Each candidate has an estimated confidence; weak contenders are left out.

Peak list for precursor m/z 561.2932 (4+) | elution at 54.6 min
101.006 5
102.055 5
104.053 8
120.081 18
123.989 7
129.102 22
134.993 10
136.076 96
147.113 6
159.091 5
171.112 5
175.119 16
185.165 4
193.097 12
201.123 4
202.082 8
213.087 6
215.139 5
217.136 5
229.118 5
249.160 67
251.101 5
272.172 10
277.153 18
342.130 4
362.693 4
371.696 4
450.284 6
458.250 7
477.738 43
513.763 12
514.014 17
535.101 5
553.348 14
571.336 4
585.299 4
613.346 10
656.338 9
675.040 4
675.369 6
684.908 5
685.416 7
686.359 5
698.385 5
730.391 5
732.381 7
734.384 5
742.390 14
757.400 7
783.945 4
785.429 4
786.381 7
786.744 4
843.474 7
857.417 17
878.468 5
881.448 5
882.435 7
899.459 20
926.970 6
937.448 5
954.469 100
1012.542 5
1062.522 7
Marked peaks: 102.055: imm(E); 120.081: imm(F); 136.076: imm(Y); 175.119: y1; 201.123: int IS; 202.082: int SN; 213.087: int PD; 229.118: int LD; 249.160: a2; 277.153: b2; 342.130: int PDE; 362.693: y5-H2O^2; 371.696: y5^2; 450.284: y3; 477.738: y7^2; 613.346: y4; 742.390: y5; 857.417: y6; 926.970: y15^2; 937.448: y7-NH3; 954.469: y7
Rank 1: LYLDNNKISNIPDEYFKR - good
Theoretical neutral mass: 2241.1430 Da; Precursor error: +0.3 ppm; Explained intensity: 59%; Species: Homo sapiens; Precursor neutral mass: 2241.144 Da; Residues whose order the peaks leave open: L1-Y2, D4-I11, F16-K17

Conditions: The sample was prepared from Homo sapiens. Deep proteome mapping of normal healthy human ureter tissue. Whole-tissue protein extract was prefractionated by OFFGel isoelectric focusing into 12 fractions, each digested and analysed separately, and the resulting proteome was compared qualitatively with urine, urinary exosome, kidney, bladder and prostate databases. Sample details: run type: fraction series; material: ureter tissue; clinical group: healthy; extract: whole tissue protein extract, OFFGel isoelectric focusing prefractionation, tryptic digest; method: Q Exactive, 120 min reversed-phase gradient, DDA; fraction: OFFGel fraction 3. The spectra were recorded with HCD fragmentation.